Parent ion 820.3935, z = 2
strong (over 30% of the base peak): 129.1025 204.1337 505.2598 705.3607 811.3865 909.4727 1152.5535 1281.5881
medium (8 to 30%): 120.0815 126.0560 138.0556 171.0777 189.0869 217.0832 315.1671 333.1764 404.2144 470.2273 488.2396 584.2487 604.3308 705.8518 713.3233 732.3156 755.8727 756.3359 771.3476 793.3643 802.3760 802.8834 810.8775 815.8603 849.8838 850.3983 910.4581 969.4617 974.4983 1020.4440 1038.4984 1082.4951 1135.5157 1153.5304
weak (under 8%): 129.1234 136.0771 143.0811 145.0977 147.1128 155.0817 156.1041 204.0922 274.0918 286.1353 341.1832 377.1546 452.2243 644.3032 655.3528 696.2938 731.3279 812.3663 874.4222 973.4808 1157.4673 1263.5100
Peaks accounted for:
120.0815,F immonium
129.1025,y1-H2O
147.1128,y1
204.1337,y2
315.1671,y3-H2O
333.1764,y3
341.1832,b3-H2O
404.2144,y4
470.2273,b4-H2O
488.2396,b4
505.2598,y5
604.3308,y6
705.3607,y13 2+
713.3233,b6-H2O
731.3279,b6
755.8727,y14 2+
811.3865,precursor-H2O 2+
909.4727,y9
1038.4984,y10
1135.5157,b10
1152.5535,y11
1281.5881,y12
Candidate: ETKENEGFTVTAEGK
Match probability: 0.99
Could also be: none in contention
Molecular formula: C69H110N18O28; Theoretical neutral mass: 1638.7737 Da; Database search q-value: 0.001; Protein: Complement C3 (C3, P01024); Location: 1323-1337; Stretches of unproven order: G7-T9

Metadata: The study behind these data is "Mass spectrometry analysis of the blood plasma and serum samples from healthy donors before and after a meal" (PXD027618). The sample analysed here came from Homo sapiens. Sample details: material: blood serum; clinical group: healthy; extract: endogenous peptides (below 10 kDa ultrafiltrate, C18 desalted). These peptides were analyzed without prior protease digestion. The instrument used was Q Exactive HF.